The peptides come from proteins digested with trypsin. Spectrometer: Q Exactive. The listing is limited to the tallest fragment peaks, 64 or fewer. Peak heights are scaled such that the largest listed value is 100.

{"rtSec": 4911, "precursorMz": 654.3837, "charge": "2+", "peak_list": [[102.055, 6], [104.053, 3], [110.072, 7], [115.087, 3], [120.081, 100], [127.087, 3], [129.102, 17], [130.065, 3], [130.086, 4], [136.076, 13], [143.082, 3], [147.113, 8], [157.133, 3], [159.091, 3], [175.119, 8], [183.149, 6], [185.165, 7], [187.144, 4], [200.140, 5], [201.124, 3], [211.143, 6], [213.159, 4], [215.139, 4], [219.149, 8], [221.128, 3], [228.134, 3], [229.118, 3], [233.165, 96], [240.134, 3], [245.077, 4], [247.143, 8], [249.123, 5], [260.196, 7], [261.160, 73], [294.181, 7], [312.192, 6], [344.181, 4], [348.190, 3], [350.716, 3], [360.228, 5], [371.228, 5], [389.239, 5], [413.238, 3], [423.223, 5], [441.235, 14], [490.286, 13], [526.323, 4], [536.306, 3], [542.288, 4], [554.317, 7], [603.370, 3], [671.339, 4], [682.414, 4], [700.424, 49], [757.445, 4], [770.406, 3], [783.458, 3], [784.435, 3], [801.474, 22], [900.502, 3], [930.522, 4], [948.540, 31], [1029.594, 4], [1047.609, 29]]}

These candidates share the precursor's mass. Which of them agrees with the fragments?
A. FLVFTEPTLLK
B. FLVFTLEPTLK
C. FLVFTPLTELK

Option C: FLVFTPLTELK.

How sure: near certain, 99%
Annotation: F immonium = 120.081; a2 = 233.165; b2 = 261.160; y6 = 700.424; y8 = 948.540; y9 = 1047.609; y7 = 801.474; y1-H2O = 129.102; int. PLTE = 441.235; y4 = 490.286; y1 = 147.113; int. VF = 247.143; int. VF-CO = 219.149; int. LV-CO = 185.165; y2 = 260.196; int. PLTEL = 554.317; int. TPL-H2O = 294.181; int. PL = 211.143; E immonium = 102.055; int. TPL = 312.192; int. PL-CO = 183.149; b3 = 360.228; y3-H2O = 371.228; int. FT = 249.123; y3 = 389.239; int. LV = 213.159; int. LT = 215.139; int. LT-CO = 187.144; int. LTE = 344.181; y8-H2O = 930.522; y1-NH3 = 130.086; y9-H2O = 1029.594; y6-H2O = 682.414; y6²⁺ = 350.716; int. VFT = 348.190; int. FT-CO = 221.128; y5 = 603.370; y7-H2O = 783.458; int. TPLT = 413.238